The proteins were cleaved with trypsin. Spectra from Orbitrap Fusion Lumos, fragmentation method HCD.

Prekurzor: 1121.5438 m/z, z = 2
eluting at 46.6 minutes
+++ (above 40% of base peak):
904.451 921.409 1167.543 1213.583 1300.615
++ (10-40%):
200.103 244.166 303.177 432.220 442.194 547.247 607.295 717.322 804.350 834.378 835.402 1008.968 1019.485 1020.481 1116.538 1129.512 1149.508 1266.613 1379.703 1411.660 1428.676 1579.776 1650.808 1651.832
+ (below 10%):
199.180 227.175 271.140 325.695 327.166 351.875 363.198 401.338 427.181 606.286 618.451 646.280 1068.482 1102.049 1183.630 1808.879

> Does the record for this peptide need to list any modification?
No, there is none to report.

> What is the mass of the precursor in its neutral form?
Evaluating 2 × (m/z − 1.00728) gives 2241.073 Da.

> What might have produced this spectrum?
QAAYSAAAELVFVSPENMTSR
Reliability: secure

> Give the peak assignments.
b2 at 200.103, b3 at 271.140, y3 at 363.198, b7-NH3 at 646.280, b8-NH3 at 717.322, y7 at 834.378, y8 at 921.409, y9 at 1020.481, y10 at 1167.543, y11 at 1266.613, y12 at 1379.703, y14 at 1579.776, y15 at 1650.808, y17 at 1808.879
Looks chimeric with: LIPTGADFQSPPDPFIDEGAR, charge 2, m/z 1122.05; its peaks: b2 at 227.175, y3 at 303.177, y4 at 432.220, y5 at 547.247, y8 at 904.451, y10 at 1116.538, y11 at 1213.583, y12 at 1300.615, y13 at 1428.676